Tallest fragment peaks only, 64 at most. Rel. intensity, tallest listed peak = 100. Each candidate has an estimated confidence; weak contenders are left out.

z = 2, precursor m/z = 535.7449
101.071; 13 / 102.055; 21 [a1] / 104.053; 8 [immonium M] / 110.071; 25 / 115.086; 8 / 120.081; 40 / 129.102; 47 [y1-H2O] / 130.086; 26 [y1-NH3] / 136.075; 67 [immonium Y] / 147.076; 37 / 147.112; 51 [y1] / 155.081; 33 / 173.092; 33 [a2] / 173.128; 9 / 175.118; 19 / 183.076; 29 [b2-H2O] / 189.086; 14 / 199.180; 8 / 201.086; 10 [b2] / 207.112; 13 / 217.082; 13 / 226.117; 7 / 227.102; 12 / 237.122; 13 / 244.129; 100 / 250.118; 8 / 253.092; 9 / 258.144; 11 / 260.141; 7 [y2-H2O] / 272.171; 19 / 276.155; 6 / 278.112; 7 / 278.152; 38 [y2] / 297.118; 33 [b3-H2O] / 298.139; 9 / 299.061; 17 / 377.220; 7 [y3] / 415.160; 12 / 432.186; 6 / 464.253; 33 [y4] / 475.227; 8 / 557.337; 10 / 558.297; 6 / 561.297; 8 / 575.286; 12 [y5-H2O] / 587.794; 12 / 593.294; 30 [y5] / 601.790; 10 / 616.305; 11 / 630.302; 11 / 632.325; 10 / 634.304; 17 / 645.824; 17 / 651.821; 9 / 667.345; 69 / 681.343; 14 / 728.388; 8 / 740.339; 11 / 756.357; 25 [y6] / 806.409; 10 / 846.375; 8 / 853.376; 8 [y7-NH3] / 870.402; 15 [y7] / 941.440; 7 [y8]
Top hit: EANYESVMK (99%)
Modified residues: none | Chemical formula: C45H71N11O17S | Monoisotopic mass: 1069.4750 Da | Protein: Nesprin-1-like (LOC116308019, A0A6P8J3K3) | Protein positions: 12337-12345 | Precursor neutral mass: 1069.475 Da | Order not fixed by the main ion series: none

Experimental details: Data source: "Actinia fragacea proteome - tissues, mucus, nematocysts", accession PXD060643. The sample was prepared from Actinia fragacea. Sample details: material: nematocysts; extract: SDT buffer protein extract, trypsin digest. Digestion of the proteins employed trypsin. Note that the instrument was Q Exactive HF.